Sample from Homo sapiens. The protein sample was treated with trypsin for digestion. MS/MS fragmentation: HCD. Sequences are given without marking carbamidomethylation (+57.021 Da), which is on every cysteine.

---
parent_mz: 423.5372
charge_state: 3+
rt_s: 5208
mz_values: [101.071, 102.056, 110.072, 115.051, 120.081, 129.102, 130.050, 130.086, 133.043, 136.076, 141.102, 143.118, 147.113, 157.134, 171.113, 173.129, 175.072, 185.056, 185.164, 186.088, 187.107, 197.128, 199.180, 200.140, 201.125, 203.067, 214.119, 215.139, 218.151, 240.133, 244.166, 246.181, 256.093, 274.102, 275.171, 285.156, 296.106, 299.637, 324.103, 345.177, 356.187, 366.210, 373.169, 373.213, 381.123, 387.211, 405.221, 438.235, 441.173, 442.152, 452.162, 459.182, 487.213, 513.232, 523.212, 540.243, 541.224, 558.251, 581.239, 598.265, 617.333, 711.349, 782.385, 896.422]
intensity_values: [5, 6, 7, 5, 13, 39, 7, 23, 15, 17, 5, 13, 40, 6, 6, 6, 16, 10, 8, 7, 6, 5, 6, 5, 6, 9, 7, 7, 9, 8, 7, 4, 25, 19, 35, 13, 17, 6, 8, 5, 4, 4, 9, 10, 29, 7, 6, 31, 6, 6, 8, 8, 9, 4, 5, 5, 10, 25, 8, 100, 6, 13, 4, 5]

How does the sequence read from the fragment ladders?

The neutral mass of the precursor (m/z 423.5372, 3+) is 1267.590 Da.

y ladder, read from the C-terminal end, beginning with water plus a proton (19.018):
y1 147.113: +128.095 = K
y2 218.151: +71.038 = A
y3 275.171: +57.020 = G
y4 438.235: +163.064 = Y
y5 598.265: +160.030 = C(+57.02)
y6 711.349: +113.084 = L/I
y7 782.385: +71.036 = A
y8 896.422: +114.037 = N
Remainder from the last y ion to MH+: 372.18 = a gap consistent with W + W

The b-ion series, read from the N-terminus, with a start of 1.007 (one proton):
b2 203.067: +202.060 = perhaps A + M, or D + S (order unknown)
b3 274.102: +71.035 = A
b4 373.169: +99.067 = V
b5 487.213: +114.044 = N
b6 558.251: +71.038 = A

That gives <gap 202.060>AVNALCYGAK; these steps do not settle the rest. L stands for leucine or isoleucine, which have the same mass.

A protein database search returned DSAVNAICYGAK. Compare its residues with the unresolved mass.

DS weighs 202.059, for the gap of 202.060.
Whole peptide: calculated 1267.587 Da, measured 1267.590.

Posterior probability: 99%
Assignments:
y1-H2O+: 129.102
y1-NH3+: 130.086
Imm-C(cam): 133.043
Imm-Y: 136.076
int AV-CO: 143.118
y1+: 147.113
int AV: 171.113
a2+: 175.072
b2-H2O+: 185.056
int NA: 186.088
y2-H2O+: 200.140
y2-NH3+: 201.125
b2+: 203.067
int VN: 214.119
y2+: 218.151
b3-H2O+: 256.093
b3+: 274.102
y3+: 275.171
int AVN: 285.156
int CY-CO: 296.106
y5++: 299.637
int CY: 324.103
a4+: 345.177
b4+: 373.169
int CYG: 381.123
y4+: 438.235
int CYGA: 452.162
b5+: 487.213
b6-H2O+: 540.243
b6-NH3+: 541.224
b6+: 558.251
y5-NH3+: 581.239
y5+: 598.265
y6+: 711.349
y7+: 782.385
y8+: 896.422